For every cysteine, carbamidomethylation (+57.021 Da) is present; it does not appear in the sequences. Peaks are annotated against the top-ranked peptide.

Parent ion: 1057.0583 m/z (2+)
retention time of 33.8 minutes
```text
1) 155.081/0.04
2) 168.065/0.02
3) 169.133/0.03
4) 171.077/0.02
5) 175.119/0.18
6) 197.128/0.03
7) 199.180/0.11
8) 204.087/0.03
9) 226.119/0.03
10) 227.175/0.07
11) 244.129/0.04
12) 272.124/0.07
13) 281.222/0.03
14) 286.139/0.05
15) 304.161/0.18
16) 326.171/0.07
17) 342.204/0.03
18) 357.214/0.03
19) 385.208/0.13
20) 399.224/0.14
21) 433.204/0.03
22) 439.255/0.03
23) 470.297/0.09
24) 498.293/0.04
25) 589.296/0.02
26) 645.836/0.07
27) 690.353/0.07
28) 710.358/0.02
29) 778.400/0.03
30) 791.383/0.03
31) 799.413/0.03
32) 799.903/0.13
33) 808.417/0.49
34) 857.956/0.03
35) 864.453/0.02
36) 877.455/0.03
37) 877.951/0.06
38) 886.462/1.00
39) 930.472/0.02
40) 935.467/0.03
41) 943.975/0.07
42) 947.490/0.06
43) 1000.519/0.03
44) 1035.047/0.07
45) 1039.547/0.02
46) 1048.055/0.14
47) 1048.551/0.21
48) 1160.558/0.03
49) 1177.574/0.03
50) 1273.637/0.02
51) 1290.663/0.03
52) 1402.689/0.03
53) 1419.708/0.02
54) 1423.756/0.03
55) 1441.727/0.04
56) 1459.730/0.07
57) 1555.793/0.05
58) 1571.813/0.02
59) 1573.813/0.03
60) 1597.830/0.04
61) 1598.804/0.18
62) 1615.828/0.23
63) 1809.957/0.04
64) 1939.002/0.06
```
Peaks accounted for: 175.119: y1 +R, 304.161: y2 +E, 433.204: y3 +E, 690.353: y5 +TR, 947.490: y7 +KE, 1177.574: y9 +TE, 1290.663: y10 +I, 645.836: y10²⁺, 1419.708: y11 +E, 710.358: y11²⁺, 1615.828: y13 +PV, 808.417: y13²⁺, 857.956: y14²⁺ +V, 886.462: y15²⁺ +G, 943.975: y16²⁺ +D, 1000.519: y17²⁺ +I, 227.175: b2 +II, 342.204: b3 +D, 399.224: b4 +G, 498.293: b5 +V, 1423.756: b13, 1809.957: b16 +TRE, 1939.002: b17 +E, 930.472: y7-NH3, 1160.558: y9-NH3, 1273.637: y10-NH3, 1402.689: y11-NH3, 1597.830: y13-H2O, 1598.804: y13-NH3, 799.413: y13-H2O²⁺, 799.903: y13-NH3²⁺, 877.455: y15-H2O²⁺, 877.951: y15-NH3²⁺, 935.467: y16-NH3²⁺, 199.180: a2, 470.297: a5, 1048.055: prec-H2O²⁺, 1048.551: prec-NH3²⁺, 169.133: internal VP-CO, 197.128: internal VP, 272.124: internal DGV, 286.139: internal IDG, 326.171: internal PVE, 385.208: internal IDGV, 439.255: internal PVEI
Leading candidate: IIDGVPVEITEKETREER [confident]
Modifications: none; Chemical formula: C90H153N25O33; Mass error: -2.0 ppm; Intensity explained: 87%; Backbone bonds with an ion: 13 of 17; Source protein: Periostin (POSTN, Q15063); Residues: 736-753; Order not shown by the fragments: P6-V7, T10-E11, K12-E13, T14-R15

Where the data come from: Sample origin: Homo sapiens. enzyme=trypsin. Fragmentation technique: HCD.